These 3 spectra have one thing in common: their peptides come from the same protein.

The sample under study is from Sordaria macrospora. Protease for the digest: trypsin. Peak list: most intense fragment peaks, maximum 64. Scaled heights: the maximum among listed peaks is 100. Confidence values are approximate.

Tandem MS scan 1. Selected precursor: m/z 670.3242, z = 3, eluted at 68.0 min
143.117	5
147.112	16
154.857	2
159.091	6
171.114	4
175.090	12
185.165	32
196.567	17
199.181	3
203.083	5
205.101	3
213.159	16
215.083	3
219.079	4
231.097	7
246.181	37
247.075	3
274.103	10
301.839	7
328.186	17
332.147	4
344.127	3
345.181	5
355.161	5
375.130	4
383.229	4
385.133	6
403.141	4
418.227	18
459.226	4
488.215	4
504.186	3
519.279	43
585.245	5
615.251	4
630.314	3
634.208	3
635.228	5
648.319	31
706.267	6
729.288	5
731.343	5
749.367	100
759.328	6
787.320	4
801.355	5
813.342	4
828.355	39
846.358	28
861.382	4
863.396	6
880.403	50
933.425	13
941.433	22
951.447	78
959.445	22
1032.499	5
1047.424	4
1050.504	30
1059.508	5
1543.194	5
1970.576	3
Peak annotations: 147.112 y1 +K, 246.181 y2 +V, 418.227 y4 +GD, 519.279 y5 +T, 648.319 y6 +E, 749.367 y7 +T, 880.403 y8 +M, 951.447 y9 +A, 1050.504 y10 +V, 213.159 b2 +VL, 328.186 b3 +D, 459.226 b4 +M, 759.328 b7 +QDG, 846.358 b8 +S, 959.445 b9 +I, 630.314 y6-H2O, 731.343 y7-H2O, 933.425 y9-H2O, 1032.499 y10-H2O, 828.355 b8-H2O, 941.433 b9-H2O, 185.165 a2, 143.117 int(VA-CO), 171.114 int(VA), 175.090 int(AM-CO), 203.083 int(AM), 219.079 int(DM-CO), 231.097 int(TE), 247.075 int(DM), 274.103 int(TGD), 332.147 int(TET), 375.130 int(DMQ), 488.215 int(LDMQ)
Top candidate: VLDMQDGSIVAMTETGDVK (confidence 99%)

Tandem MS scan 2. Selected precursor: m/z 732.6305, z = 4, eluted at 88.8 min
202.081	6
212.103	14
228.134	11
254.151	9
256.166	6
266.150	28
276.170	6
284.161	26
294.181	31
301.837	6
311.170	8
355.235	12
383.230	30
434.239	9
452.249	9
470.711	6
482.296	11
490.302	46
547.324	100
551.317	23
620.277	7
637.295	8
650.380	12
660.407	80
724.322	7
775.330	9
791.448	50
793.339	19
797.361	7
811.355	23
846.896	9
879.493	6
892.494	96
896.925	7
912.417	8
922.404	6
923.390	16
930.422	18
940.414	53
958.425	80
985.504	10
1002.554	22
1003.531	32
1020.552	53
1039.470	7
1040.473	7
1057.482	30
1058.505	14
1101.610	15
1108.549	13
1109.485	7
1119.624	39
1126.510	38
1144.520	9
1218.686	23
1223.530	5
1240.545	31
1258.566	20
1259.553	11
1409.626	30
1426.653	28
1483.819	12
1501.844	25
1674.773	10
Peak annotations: 294.181 y2 +FK, 490.302 y4 +PV, 547.324 y5 +G, 660.407 y6 +L, 791.448 y7 +M, 892.494 y8 +T, 1020.552 y9 +Q, 1119.624 y10 +V, 1218.686 y11 +V, 1501.844 y14 +PSV, 637.295 b5, 724.322 b6 +S, 811.355 b7 +S, 958.425 b8 +F, 1057.482 b9 +V, 1144.520 b10 +S, 1258.566 b11 +N, 1426.653 b13 +PA, 276.170 y2-H2O, 1003.531 y9-NH3, 1101.610 y10-H2O, 650.380 y12-H2O++, 1483.819 y14-H2O, 793.339 b7-H2O, 940.414 b8-H2O, 470.711 b8-H2O++, 1040.473 b9-NH3, 1126.510 b10-H2O, 1240.545 b11-H2O, 1409.626 b13-NH3, 797.361 b15-NH3++, 846.896 b16-NH3++, 202.081 int(SN), 212.103 int(NP), 228.134 int(VQ), 254.151 int(GPV), 266.150 int(PAP), 284.161 int(PSV), 383.230 int(PSVV), 452.249 int(PAPSV), 482.296 int(PSVVV), 551.317 int(PAPSVV)
Top candidate: QLHEESSFVSNPAPSVVVQTMLGPVFK (confidence 99%)

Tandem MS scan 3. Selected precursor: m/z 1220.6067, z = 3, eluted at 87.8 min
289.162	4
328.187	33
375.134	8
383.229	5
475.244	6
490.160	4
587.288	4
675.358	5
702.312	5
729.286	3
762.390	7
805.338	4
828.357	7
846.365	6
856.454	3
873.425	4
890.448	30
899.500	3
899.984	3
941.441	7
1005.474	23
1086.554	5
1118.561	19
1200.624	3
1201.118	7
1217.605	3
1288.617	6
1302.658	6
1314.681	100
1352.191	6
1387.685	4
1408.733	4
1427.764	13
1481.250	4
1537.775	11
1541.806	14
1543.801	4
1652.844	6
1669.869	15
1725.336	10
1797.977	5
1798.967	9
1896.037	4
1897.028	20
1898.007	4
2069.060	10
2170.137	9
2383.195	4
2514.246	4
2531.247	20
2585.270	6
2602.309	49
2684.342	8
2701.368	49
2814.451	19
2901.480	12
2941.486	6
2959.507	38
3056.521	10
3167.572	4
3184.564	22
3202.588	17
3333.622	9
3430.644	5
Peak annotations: 289.162 y2 +NR, 475.244 y3 +W, 675.358 y5 +SL, 762.390 y6 +S, 890.448 y7 +Q, 1005.474 y8 +D, 1118.561 y9 +I, 1314.681 y11 +PV, 1427.764 y12 +L, 1541.806 y13 +N, 1669.869 y14 +Q, 1797.977 y15 +K, 1897.028 y16 +V, 2069.060 y18 +GD, 2170.137 y19 +T, 1200.624 y21++ +TE, 2531.247 y22 +M, 2602.309 y23 +A, 2701.368 y24 +V, 2814.451 y25 +I, 2901.480 y26 +S, 328.187 b3 +VLD, 587.288 b5 +MQ, 702.312 b6 +D, 846.365 b8 +GS, 873.425 y7-NH3, 1652.844 y14-NH3, 2383.195 y21-NH3, 2514.246 y22-NH3, 2585.270 y23-NH3, 2684.342 y24-NH3, 2941.486 y27-NH3, 3056.521 y28-NH3, 3184.564 y29-NH3, 3430.644 y31-NH3, 828.357 b8-H2O, 941.441 b9-H2O, 3167.572 b30-H2O, 375.134 int(DMQ), 490.160 int(DMQD), 1201.118 y21++ 13C, 1798.967 y15 13C
Top candidate: VLDMQDGSIVAMTETGDVKQNLPVIDQSSLWNR (confidence 99%)

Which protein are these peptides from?
Translation elongation factor IF5A C-terminal domain-containing protein (SMACR_01601, A0A8S8ZZ67).

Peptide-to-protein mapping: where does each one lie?
QLHEESSFVSNPAPSVVVQTMLGPVFK (78-104), VLDMQDGSIVAMTETGDVK (108-126), VLDMQDGSIVAMTETGDVKQNLPVIDQSSLWNR (108-140).

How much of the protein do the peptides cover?
Residue count: 60 covered of 176 total (34%).